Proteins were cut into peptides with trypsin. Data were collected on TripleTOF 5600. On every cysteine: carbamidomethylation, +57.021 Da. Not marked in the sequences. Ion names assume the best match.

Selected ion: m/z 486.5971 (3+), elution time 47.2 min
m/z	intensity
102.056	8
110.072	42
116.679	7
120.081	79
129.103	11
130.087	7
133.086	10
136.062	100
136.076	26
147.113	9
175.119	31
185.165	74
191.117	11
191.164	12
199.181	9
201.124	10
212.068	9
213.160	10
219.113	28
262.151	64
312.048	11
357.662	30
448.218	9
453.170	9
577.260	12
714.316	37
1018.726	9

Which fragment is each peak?
175.12 → y1 +R
262.15 → y2 +S
448.22 → y4 +AD
577.26 → y5 +E
714.32 → y6 +H
357.66 → y6²⁺
213.16 → b2 +LV
185.17 → a2
191.12 → internal FA-CO
201.12 → internal VT
219.11 → internal FA
453.17 → internal HEAD
102.06 → Imm-E
110.07 → Imm-H
120.08 → Imm-F

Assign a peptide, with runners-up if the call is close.
LVFAVTIHEADSR
Estimated confidence: 99%

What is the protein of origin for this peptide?
Tellurium resistance protein TerD (A0A8B0SYC7), residues 8 to 20 (other genes whose proteins hold it: 1).